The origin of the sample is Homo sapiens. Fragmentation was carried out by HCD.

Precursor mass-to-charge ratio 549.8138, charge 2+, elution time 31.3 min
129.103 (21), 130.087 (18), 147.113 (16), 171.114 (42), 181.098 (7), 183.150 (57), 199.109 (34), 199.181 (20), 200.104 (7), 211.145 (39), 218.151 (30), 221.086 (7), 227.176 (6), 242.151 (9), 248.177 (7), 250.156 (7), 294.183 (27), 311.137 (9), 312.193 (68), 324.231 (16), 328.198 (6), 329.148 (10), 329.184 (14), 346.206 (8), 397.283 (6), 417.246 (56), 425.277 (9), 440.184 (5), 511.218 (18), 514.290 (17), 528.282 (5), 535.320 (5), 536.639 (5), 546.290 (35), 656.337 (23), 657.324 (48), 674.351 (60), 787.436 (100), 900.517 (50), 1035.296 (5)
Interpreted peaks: y1-18 at 129.103 | y1-17 at 130.087 | y1 at 147.113 | a2 at 171.114 | b2-18 at 181.098 | internal PL-28 at 183.150 | b2 at 199.109 | internal LL-28 at 199.181 | internal AQ at 200.104 | internal PL at 211.145 | y2 at 218.151 | internal LL at 227.176 | internal LQ at 242.151 | b3-18 at 294.183 | internal QEA-18 at 311.137 | b3 at 312.193 | internal PLL at 324.231 | y3-18 at 328.198 | internal QEA at 329.148 | y3-17 at 329.184 | y3 at 346.206 | a4 at 397.283 | y4 at 417.246 | b4 at 425.277 | y5-18 at 528.282 | b5-18 at 535.320 | y5 at 546.290 | y6-18 at 656.337 | y6-17 at 657.324 | y6 at 674.351 | y7 at 787.436 | y8 at 900.517
Rank 1: TPLLQEAQAK
Chance of being right: 99%
Modifications: none
Formula: C48H83N13O16
Monoisotopic mass: 1097.6081 Da
Error: +4.5 ppm
Bonds covered: 8 of 9
From protein: 5'-nucleotidase domain-containing protein 3 (NT5DC3, Q86UY8)
Protein positions: 539-548
Taxon: Homo sapiens
Precursor neutral mass: 1097.613 Da